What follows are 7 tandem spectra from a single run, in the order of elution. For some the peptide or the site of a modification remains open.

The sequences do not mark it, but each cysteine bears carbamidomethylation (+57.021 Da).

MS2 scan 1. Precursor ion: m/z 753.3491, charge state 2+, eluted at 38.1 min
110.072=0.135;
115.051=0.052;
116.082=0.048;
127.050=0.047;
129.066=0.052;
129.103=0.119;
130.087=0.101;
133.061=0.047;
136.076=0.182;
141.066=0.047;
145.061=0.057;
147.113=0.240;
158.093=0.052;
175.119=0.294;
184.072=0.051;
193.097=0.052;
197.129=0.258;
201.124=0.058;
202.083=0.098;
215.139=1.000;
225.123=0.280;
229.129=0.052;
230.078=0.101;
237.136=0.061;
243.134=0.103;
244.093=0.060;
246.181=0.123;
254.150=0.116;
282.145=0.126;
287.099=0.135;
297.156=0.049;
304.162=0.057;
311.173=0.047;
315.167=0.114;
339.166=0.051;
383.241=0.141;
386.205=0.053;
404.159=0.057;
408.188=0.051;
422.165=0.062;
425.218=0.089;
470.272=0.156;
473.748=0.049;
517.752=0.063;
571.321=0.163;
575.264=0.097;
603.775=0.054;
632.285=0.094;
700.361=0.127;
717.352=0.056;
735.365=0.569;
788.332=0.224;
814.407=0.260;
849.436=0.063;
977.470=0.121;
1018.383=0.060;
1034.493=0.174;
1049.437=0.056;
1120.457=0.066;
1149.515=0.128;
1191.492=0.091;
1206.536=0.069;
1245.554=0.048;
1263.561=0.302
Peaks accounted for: a2 215.139 | y12 1263.561 | b2-H2O 225.123 | y7 814.407 | y1 147.113 | immonium Y 136.076 | y9 1034.493 | y5 571.321 | y4 470.272 | y3 383.241 | int GGN[Deamidated]G 287.099 | immonium H 110.072 | y10 1149.515 | y6 700.361 | b3-H2O 282.145 | y2 246.181 | y8 977.470 | y1-H2O 129.103 | b2 243.134 | y1-NH3 130.087 | int GGN[Deamidated] 230.078 | y10 2+ 575.264 | y12 2+ 632.285 | int TSHV 425.218 | y11 1206.536 | y9 2+ 517.752 | int HV 237.136 | int NE 244.093 | y11 2+ 603.775 | int GG 115.051 | b4-H2O 339.166 | y12-H2O 1245.554
Candidates:
1) ELGGN[Deamidated]GYNETSHVK (prob. 99%)

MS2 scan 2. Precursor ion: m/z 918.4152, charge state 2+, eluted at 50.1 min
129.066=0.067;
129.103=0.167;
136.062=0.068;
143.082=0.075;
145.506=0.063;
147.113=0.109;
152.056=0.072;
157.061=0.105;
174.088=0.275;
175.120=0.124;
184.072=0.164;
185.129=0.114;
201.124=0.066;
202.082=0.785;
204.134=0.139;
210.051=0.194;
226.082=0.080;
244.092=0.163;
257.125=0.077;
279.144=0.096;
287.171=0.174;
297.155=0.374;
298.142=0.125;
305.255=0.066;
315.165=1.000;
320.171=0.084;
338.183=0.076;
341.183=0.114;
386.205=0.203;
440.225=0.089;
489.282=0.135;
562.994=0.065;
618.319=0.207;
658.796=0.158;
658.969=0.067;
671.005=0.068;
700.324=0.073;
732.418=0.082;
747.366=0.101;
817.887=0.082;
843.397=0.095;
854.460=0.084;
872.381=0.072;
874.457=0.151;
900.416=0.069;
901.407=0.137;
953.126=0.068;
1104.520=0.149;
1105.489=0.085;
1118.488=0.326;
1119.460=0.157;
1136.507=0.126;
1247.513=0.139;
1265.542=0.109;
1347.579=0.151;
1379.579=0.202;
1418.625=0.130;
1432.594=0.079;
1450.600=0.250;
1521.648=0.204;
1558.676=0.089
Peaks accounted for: b3 315.165 | b2 202.082 | b3-H2O 297.155 | y9-H2O 1118.488 | a2 174.088 | y12 1450.600 | y5 618.319 | y13 1521.648 | b4 386.205 | y11 1379.579 | a3 287.171 | y1-H2O 129.103 | b2-H2O 184.072 | int NE 244.092 | y9-NH3 1119.460 | y10-H2O 1247.513 | y2 204.134 | y8-NH3 901.407 | y4 489.282 | y9 1136.507 | b3-NH3 298.142 | int LA 185.129 | y10 1265.542 | y1 147.113 | y6 747.366 | y7-H2O 843.397 | y14 2+ 817.887 | int NE-H2O 226.082 | y12-H2O 1432.594 | int AAN 257.125 | int AA 143.082 | b7 700.324 | y8-H2O 900.416 | int SL 201.124
Candidates:
1) NSLAANEW[Dioxidation]GNEEREGK (prob. 90%)

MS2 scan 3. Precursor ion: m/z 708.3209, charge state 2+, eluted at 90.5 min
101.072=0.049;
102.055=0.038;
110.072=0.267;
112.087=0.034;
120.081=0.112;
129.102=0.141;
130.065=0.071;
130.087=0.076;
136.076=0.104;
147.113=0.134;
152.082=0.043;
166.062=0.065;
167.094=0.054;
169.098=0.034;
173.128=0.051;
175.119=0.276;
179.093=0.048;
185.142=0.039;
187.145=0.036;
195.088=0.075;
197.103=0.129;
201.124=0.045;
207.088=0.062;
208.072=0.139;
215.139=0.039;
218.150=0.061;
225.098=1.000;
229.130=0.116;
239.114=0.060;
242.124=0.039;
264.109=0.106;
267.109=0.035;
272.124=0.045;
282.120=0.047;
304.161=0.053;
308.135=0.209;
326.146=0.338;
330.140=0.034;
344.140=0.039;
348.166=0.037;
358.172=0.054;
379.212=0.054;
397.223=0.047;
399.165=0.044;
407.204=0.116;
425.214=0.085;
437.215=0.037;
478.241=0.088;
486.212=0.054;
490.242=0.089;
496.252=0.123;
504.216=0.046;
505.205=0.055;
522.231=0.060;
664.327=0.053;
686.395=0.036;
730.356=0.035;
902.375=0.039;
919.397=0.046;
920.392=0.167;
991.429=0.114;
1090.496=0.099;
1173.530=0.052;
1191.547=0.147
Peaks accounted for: b2 225.098 | b3 326.146 | y1 175.119 | immonium H 110.072 | b3-H2O 308.135 | y6 920.392 | y9 1191.547 | a2 197.103 | b5 496.252 | b4-H2O 407.204 | y7 991.429 | y8 1090.496 | b5-H2O 478.241 | b4 425.214 | b2-H2O 207.088 | int HT 239.114 | y3 522.231 | y3-NH3 505.205 | y2 304.161 | y9-H2O 1173.530 | int TV-CO 173.128 | a4 397.223 | y3-H2O 504.216 | int TV 201.124 | int PWD 399.165 | y6-H2O 902.375 | immonium E 102.055 | int AP 169.098 | immonium R-NH3 112.087
Candidates:
1) SHTVAPWDW[Dioxidation]ER (prob. 80%)
2) SHTVAPW[Dioxidation]DWER (prob. 10%)
The peaks do not settle the modification site.

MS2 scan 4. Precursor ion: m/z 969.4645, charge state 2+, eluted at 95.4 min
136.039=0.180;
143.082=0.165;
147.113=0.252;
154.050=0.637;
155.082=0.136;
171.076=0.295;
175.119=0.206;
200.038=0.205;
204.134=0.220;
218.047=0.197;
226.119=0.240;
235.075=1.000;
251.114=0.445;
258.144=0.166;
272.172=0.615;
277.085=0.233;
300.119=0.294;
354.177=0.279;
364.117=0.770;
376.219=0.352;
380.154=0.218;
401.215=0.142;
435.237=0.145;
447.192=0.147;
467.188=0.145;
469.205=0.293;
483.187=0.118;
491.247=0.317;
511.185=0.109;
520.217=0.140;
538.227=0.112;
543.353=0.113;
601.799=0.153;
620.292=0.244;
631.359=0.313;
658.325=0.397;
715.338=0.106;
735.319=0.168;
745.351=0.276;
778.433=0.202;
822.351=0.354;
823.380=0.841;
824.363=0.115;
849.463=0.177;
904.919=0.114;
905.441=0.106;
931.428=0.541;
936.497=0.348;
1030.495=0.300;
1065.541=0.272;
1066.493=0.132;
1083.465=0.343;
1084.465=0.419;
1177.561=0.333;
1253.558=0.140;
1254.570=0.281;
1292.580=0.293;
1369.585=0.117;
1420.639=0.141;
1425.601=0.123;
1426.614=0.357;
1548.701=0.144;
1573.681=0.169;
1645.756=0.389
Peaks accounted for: y14 2+ 823.380 | y2 272.172 | y7 931.428 | y5 658.325 | y14 1645.756 | y9 1177.561 | y8 1030.495 | int PGAQD 469.205 | y10 1292.580 | int PGAQ 354.177 | y6 745.351 | int PGA 226.119 | y1 175.119 | y13 1548.701 | y3 401.215 | y11 1420.639 | b14-H2O 2+ 824.363 | y15 2+ 904.919
Candidates:
1) KYPGAQDFVWSQEEPR isolated at M+1 (prob. 99%)

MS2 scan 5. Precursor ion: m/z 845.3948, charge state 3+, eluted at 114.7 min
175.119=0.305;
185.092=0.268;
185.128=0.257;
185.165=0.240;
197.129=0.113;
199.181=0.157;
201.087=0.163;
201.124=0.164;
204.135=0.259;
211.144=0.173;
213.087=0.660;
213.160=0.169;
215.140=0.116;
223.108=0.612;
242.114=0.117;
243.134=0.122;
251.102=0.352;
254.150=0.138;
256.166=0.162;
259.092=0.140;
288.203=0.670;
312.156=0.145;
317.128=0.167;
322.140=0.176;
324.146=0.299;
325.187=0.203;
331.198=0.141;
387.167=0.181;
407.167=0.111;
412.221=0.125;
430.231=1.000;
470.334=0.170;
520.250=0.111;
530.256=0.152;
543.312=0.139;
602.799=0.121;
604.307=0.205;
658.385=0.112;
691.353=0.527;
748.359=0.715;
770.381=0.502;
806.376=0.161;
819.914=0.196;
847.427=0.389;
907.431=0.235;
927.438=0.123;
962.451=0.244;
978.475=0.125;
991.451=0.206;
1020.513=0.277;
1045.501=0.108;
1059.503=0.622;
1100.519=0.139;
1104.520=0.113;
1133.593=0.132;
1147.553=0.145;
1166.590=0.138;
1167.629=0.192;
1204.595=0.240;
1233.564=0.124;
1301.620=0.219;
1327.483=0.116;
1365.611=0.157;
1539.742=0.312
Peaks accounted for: a2 223.108 | y6 691.353 | y14 2+ 770.381 | b2 251.102 | y14 1539.742 | y1 175.119 | y9 1020.513 | y8 907.431 | y15 2+ 819.914 | b3 322.140 | int CGV 317.128 | int GVV 256.166 | y7 806.376 | int VPD 312.156 | y10 1133.593 | int GSP 242.114 | int PDGHI 520.250 | int PDGH 407.167
Candidates:
1) SYAEECGVVPDGHIITN[Deamidated]QGSPFR (prob. 90%)

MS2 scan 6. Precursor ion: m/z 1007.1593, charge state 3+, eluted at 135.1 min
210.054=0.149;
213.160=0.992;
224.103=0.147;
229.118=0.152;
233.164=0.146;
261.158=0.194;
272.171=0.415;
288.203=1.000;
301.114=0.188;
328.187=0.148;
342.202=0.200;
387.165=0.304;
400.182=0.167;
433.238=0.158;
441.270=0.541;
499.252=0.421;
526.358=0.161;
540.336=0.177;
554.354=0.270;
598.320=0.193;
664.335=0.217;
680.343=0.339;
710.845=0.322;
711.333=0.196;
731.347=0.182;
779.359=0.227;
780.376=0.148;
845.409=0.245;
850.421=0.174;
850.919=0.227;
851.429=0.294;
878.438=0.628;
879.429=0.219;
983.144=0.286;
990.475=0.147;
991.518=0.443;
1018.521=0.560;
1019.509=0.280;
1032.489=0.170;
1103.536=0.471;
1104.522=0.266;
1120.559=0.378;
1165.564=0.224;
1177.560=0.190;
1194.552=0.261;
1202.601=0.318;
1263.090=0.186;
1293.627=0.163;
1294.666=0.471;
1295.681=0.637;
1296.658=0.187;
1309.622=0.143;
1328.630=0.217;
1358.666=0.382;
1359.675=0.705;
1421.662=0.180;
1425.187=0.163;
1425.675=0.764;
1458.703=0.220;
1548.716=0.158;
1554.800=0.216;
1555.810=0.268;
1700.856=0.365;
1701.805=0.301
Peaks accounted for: y2 288.203 | y8 1018.521 | y17 2+ 1120.559 | y6 iso1 851.429 | b14 2+ 845.409 | y9 1165.564 | y10 1328.630 | b10 1177.560 | b12 2+ 731.347 | y6 850.421 | b9-NH3 1032.489 | y22 2+ 1425.187
Candidates:
1) APPVEHFDRQHFVEYFPAHFYDLR isolated at M+2 (prob. 90%)

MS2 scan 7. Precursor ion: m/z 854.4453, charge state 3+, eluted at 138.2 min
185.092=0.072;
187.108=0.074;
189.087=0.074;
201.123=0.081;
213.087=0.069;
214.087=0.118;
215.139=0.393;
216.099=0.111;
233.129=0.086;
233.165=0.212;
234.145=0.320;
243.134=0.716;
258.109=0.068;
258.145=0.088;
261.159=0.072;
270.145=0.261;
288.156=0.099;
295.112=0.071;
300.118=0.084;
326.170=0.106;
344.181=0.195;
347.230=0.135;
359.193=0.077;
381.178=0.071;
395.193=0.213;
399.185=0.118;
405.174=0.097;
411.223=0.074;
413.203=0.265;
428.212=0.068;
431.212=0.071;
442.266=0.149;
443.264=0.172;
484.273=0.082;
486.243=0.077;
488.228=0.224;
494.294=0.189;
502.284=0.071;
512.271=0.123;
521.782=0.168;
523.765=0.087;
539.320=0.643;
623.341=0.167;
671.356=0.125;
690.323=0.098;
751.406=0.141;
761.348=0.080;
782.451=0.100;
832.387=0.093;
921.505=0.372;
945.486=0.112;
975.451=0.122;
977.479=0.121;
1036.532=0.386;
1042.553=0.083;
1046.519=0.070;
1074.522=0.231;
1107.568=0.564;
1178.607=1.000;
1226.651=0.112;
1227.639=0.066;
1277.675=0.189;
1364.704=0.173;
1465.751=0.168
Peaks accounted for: y5 539.320 | a2 233.165 | y14-H2O 1364.704 | y10 2+ 521.782 | y4 442.266 | y12 1226.651 | y8 782.451 | y10 1042.553 | b2 261.159
Candidates:
1) FLPPPGHFGPMGVPSPYGSVPPPTK isolated at M+1 (prob. 80%)
2) something else (prob. 20%)

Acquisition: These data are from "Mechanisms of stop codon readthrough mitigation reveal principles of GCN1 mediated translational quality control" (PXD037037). The study covers Caenorhabditis elegans and Homo sapiens. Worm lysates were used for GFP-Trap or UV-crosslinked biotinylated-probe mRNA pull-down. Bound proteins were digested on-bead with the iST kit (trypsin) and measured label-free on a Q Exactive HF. Digest: trypsin. How were the spectra acquired? On Q Exactive HF, using HCD.